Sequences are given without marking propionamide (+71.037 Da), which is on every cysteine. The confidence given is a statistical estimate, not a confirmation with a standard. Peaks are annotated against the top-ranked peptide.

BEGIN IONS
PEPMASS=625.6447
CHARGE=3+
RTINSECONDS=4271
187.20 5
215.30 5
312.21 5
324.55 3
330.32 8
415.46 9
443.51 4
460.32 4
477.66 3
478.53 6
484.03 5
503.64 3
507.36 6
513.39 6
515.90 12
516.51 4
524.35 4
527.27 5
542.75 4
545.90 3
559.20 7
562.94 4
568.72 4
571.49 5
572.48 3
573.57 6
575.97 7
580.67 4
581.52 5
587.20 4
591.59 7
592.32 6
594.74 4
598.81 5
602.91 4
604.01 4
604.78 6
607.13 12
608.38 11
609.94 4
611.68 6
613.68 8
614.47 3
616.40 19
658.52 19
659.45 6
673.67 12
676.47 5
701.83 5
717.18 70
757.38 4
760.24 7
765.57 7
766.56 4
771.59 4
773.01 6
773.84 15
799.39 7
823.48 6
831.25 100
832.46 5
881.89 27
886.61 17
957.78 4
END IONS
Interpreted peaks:
* 513.39 = y(4)+
* 515.90 = y(8)++
* 673.67 = y(11)++
* 717.18 = y(12)++
* 773.84 = y(13)++
* 831.25 = y(14)++
* 881.89 = y(15)++
* 330.32 = b(3)+
* 187.20 = a(2)+
Call: LTDISVTDPEKYPHM(+15.99)L
Estimated probability: 98%
PTMs: oxidation on M15; Chemical formula: C83H131N19O28S; Error: -0.5 ppm; Bonds covered: 7 of 15; From protein: U6 snRNA-associated Sm-like protein LSm2 (LSM2, Q9Y333); Protein positions: 40-55; Species: Homo sapiens; Order not fixed by the main ion series: V6-D8, P9-Y12, P13-L16

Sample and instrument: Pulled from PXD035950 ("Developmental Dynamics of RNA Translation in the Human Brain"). Origin (species): Homo sapiens. Sample details: material: neurons. The digesting enzyme was trypsin. How were the spectra acquired? On LTQ Orbitrap Velos, using CID. Expect fragment mass errors of up to 0.5 m/z.